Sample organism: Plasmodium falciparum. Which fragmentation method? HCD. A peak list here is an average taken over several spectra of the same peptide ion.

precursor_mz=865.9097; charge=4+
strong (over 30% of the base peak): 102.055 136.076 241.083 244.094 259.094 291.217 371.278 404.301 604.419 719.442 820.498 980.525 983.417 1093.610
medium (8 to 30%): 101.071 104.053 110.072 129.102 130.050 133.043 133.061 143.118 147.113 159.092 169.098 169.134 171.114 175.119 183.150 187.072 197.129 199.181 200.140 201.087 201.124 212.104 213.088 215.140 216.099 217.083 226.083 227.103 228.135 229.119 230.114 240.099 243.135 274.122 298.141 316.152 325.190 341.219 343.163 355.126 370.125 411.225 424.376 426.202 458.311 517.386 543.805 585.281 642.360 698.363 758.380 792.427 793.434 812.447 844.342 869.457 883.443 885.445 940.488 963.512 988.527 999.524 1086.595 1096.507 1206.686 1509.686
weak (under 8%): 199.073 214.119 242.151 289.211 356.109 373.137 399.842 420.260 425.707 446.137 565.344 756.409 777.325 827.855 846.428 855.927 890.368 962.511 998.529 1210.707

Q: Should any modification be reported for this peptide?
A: Yes - an iTRAQ 4-plex tag on the N-terminus, phosphorylation on S4, carbamidomethylation on C21 and an iTRAQ 4-plex tag on K27.

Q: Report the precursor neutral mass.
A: 3459.610 Da [(m/z − 1.00728) × 4].

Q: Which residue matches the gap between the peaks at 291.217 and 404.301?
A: Difference 113.084, in line with leucine or isoleucine (L/I) (residue mass 113.084).

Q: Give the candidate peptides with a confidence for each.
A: (+144.10)-IISS(+79.97)DNELGEENEEEENVIIC(+57.02)TDSILK(+144.10)
Probability: 90%
Also possible: (+144.10)-IIS(+79.97)SDNELGEENEEEENVIIC(+57.02)TDSILK(+144.10) (5%)
Positional isomers that this scan does not fully resolve.

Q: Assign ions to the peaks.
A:
- y1, 291.22
- y2, 404.30
- y7, 980.53
- y8, 1093.61
- b7, 983.42
- imm(E), 102.06
- y4, 604.42
- b2, 371.28
- y6, 820.50
- y5, 719.44
- imm(C(cam)), 133.04
- b8, 1096.51
- b7-H3PO4, 885.45
- int. ENV, 343.16
- y9, 1206.69
- int. EEN-H2O, 355.13
- int. DSI-H2O, 298.14
- int. DSI, 316.15
- y3, 517.39
- y7-NH3, 963.51
- b8-H3PO4 13C, 999.52
- b3, 458.31
- b5-H3PO4, 642.36
- y7-H2O, 962.51
- int. EEN, 373.14
- b6-H3PO4, 756.41
- b8-H3PO4, 998.53

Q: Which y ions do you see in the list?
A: y1, y2, y3, y4, y5, y6, y7, y8 and y9.

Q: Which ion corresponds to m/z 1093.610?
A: m/z 1093.610: y8, the last 8 residues (ICTDSILK), charge 1+.